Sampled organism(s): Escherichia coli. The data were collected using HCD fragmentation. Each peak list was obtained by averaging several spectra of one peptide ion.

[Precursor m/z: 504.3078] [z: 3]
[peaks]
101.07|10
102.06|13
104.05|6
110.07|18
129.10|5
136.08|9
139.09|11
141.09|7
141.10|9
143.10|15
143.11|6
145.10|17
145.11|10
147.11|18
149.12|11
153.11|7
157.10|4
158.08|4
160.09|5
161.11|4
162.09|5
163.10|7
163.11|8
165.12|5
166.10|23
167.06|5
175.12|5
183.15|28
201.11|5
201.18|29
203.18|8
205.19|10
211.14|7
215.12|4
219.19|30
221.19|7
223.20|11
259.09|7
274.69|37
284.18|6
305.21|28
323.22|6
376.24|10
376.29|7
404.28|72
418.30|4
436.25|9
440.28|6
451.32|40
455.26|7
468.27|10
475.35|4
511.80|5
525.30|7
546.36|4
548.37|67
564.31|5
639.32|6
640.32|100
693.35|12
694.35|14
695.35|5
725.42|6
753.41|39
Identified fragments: 451.32 -> y1 +K[+304.2054]; 548.37 -> y2 +P; 274.69 -> y2++; 468.27 -> b1 +[+304.2054]-Y; 525.30 -> b2 +G; 640.32 -> b3 +D; 753.41 -> b4 +I; 440.28 -> a1; 725.42 -> a4; 136.08 -> Y immonium; 305.21 -> cleaved tag
Peptide candidates: {"[+304.2054]-YGDIPLPK[+304.2054]": "99%"}
PTMs: an iTRAQ 8-plex tag on the N-terminus and an iTRAQ 8-plex tag on K8 | Theoretical neutral mass: 1509.9016 Da | Matched intensity: 38% | Protein's organism: Escherichia coli